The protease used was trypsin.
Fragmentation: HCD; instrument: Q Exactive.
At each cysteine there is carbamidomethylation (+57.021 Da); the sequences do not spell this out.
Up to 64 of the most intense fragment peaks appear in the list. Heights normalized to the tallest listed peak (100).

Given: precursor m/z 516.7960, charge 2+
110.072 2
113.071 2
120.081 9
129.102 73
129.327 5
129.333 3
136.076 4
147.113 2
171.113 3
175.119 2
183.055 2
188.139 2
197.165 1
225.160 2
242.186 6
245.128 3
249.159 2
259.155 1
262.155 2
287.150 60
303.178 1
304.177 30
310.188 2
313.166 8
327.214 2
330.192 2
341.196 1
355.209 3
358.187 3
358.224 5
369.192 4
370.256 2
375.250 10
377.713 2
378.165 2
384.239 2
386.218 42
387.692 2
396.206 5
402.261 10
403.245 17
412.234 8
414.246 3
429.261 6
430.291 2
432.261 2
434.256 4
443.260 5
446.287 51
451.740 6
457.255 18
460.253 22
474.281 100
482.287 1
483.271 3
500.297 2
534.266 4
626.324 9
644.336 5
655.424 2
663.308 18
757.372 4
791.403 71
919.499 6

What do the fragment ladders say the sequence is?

A precursor at m/z 516.7960 with charge 2+ means a neutral mass of 1031.577 Da.

y series, reading in from the C-terminus, initial value water plus a proton (19.018):
y? 378.165: +359.147 = residues left unassigned
y? 534.266: +156.101 = R
y? 663.308: +129.042 = E
y? 791.403: +128.095 = K
y? 919.499: +128.096 = K
Step from the last y ion to MH+: 113.09 = L/I

b series, N-terminal residue first, counted from a proton (1.007):
b2 242.186: +241.179 = a gap that may be K + L/I (this step gives no order)
b? 655.424: +413.238 = residues left unassigned
What is left from the last b ion to MH+ less water: 359.15 = residues left unassigned

So far the sequence reads LKKER(359.147 Da), with masses in place of the unread parts. Leu and Ile weigh the same, so both are written L.

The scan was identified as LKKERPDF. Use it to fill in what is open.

359.147: PDF, 359.148 by calculation
The whole peptide comes to 1031.576 Da, against 1031.577 measured.

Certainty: 99%
Matched peaks: 120.081 [immonium F], 225.160 [b2-NH3], 242.186 [b2], 378.165 [y3], 387.692 [y6-NH3^2], 396.206 [y6^2], 414.246 [internal-KER], 434.256 [b7^2], 451.740 [y7-NH3^2], 460.253 [y7^2], 534.266 [y4], 655.424 [b5], 663.308 [y5], 791.403 [y6], 919.499 [y7]